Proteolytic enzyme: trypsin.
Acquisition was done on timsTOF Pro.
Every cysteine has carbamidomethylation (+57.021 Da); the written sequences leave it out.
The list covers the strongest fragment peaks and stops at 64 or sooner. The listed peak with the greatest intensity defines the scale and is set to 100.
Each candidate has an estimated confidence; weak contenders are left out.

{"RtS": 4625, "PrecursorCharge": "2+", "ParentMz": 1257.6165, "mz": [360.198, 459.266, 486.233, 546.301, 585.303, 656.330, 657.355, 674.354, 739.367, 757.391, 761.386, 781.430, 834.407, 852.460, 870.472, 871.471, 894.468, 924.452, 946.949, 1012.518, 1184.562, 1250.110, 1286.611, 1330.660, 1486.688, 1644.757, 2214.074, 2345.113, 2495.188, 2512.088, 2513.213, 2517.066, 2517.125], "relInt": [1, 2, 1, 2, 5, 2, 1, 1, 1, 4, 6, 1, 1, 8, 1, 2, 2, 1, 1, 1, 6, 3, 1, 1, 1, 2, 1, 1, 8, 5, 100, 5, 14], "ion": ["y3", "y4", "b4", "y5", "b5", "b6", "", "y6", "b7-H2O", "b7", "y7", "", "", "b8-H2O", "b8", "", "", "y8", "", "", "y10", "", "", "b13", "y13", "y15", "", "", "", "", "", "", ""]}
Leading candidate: GLEWVATISASNTPYYSQSVQGR
Chance of being right: 0.99
Modifications: none
Chemical formula: C111H168N30O37
Calculated monoisotopic mass: 2513.2187 Da
Explained intensity: 24%
Measured neutral mass: 2513.218 Da